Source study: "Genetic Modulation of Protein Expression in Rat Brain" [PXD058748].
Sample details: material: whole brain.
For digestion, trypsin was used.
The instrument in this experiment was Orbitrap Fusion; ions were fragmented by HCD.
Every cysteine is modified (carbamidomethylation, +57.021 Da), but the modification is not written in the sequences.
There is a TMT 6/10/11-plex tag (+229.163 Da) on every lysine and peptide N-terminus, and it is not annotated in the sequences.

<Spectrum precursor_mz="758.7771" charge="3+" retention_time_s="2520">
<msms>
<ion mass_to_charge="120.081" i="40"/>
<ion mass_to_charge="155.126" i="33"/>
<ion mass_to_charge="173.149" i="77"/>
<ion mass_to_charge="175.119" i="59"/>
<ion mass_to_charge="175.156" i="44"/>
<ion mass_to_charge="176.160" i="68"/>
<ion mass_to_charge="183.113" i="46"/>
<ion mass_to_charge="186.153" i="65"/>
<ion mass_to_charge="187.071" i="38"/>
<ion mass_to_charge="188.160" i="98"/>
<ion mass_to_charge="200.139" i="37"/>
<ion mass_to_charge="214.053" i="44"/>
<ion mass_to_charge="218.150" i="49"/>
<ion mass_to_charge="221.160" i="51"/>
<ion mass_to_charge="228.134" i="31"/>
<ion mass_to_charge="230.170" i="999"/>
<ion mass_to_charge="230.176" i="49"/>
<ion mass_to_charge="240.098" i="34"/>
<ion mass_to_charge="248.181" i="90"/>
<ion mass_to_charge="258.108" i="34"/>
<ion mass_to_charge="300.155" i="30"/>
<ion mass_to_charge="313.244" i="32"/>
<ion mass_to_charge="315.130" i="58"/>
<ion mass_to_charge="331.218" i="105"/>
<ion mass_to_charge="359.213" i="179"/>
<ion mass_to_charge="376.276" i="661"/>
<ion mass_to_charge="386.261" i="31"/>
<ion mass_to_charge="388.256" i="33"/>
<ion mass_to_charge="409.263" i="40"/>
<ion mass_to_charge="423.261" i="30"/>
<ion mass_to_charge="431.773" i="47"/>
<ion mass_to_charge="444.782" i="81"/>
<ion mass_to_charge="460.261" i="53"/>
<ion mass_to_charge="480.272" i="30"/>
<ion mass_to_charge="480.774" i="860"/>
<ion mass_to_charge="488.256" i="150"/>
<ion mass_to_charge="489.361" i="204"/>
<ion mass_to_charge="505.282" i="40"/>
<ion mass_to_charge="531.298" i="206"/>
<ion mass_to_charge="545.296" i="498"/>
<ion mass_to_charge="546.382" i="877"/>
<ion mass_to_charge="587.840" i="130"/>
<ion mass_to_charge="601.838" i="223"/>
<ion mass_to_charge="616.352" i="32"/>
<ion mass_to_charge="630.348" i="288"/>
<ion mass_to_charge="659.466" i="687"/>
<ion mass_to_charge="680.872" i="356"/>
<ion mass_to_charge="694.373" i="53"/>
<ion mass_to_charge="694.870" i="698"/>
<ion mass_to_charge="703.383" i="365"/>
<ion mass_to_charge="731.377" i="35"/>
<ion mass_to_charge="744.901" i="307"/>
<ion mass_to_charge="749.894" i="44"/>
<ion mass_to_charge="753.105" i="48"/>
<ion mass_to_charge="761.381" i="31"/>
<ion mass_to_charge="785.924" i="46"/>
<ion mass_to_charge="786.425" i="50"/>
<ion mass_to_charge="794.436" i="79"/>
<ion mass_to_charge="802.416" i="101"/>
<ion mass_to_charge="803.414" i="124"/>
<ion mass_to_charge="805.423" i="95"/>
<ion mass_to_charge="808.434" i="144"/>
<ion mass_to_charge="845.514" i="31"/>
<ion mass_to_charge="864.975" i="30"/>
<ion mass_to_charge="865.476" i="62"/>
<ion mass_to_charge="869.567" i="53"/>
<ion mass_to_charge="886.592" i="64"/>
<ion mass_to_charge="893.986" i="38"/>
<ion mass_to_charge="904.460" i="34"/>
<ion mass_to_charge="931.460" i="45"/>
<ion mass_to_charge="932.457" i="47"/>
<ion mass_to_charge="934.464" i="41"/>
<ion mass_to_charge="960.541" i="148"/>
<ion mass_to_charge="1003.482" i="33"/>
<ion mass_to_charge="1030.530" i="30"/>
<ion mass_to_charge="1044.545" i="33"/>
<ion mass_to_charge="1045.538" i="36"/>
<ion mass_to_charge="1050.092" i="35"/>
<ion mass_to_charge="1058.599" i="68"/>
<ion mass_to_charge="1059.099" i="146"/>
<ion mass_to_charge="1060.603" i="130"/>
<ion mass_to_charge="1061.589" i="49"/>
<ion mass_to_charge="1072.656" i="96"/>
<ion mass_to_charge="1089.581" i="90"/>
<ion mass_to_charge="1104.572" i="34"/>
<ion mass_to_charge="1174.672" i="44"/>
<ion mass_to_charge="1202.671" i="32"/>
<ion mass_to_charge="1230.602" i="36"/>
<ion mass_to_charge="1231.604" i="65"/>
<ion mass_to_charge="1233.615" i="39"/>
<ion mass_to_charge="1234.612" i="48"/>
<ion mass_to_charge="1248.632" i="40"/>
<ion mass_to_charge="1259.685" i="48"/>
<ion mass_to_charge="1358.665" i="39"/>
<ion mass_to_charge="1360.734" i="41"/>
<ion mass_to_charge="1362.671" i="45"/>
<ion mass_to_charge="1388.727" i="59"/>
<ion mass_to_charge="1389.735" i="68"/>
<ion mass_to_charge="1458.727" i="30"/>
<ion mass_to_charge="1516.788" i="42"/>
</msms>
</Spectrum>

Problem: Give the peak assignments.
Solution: 187.07: int(GE) | 200.14: int(QV-CO) | 228.13: int(QV) | 230.17: whole tag | 240.10: int(EQ-H2O) | 258.11: int(EQ) | 300.16: int(ELG) | 315.13: int(GEQ) | 331.22: a1+ | 359.21: b1+ | 376.28: y1+ | 423.26: b3++ | 460.26: a2+ | 480.77: b4++ | 488.26: b2+ | 489.36: y2+ | 545.30: b5++ | 546.38: y3+ | 601.84: b6++ | 630.35: b7++ | 659.47: y4+ | 694.87: b8++ | 731.38: int(EKDE) | 749.89: b9-H2O++ | 753.11: prec-NH3+++ | 808.43: b10++ | 845.51: b3+ | 864.98: b11++ | 865.48: b11++ M+1 | 869.57: y6-NH3+ | 886.59: y6+ | 960.54: b4+ | 1061.59: a5+ | 1072.66: y8+ | 1089.58: b5+ | 1174.67: a6+ | 1202.67: b6+ | 1259.69: b7+ | 1360.73: a8+ | 1388.73: b8+ | 1389.74: b8+ M+1 | 1516.79: b9+

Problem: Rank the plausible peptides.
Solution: EEKDELGEQVLGLK
ID confidence: 99%

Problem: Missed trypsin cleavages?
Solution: The number of missed sites is 1: after K3.

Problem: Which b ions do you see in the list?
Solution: b1, b2, b3, b4, b5, b6, b7, b8, b9, b10 and b11.

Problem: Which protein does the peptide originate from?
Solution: E3 ubiquitin-protein ligase BRE1B (Rnf40, Q8CJB9), residues 806 to 819.